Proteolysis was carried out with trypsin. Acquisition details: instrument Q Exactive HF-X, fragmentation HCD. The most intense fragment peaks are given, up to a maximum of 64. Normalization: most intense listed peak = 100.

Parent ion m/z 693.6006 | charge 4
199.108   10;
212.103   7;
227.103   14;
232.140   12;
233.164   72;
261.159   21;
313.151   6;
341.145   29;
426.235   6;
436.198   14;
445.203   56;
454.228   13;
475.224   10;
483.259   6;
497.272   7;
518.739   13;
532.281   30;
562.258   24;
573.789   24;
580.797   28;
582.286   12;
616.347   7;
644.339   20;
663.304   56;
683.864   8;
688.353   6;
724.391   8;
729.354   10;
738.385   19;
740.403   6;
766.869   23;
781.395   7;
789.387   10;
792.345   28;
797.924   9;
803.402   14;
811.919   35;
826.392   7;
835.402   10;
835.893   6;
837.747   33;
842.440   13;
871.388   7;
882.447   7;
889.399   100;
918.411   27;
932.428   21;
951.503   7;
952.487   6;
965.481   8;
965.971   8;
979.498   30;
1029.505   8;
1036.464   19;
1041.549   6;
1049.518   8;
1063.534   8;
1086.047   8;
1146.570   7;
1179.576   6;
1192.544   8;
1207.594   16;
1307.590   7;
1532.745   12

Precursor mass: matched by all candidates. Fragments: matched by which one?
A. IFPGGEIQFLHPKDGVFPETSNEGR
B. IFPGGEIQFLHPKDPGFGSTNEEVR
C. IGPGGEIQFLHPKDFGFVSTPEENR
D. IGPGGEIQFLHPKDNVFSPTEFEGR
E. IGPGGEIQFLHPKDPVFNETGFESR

Answer: A
In terms of matched b and y ions, the counts are 21 for A, 14 for B, 2 for C, 3 for D and 2 for E.

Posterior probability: 99%
Explained peaks:
889.399	y8
233.164	a2
663.304	y6
445.203	y8(2+)
837.747	y23(3+)
341.145	int. PGGE
792.345	y7
562.258	y5
766.869	y14(2+)
261.159	b2
644.339	int. PKDGVF
1036.464	y9
1207.594	y22(2+)
436.198	y8-H2O(2+)
227.103	int. PE
454.228	int. PGGEI
518.739	y9(2+)
842.440	b8
232.140	y2
582.286	int. PGGEIQ
1532.745	y14
475.224	y4
835.402	y15(2+)
199.108	int. PE-CO
724.391	b13-NH3(2+)
965.481	y17(2+)
1029.505	y18(2+)
1192.544	y11
1086.047	y19(2+)
871.388	y8-H2O
497.272	int. PKDGV
212.103	int. PGG
1307.590	y12
826.392	y15-H2O(2+)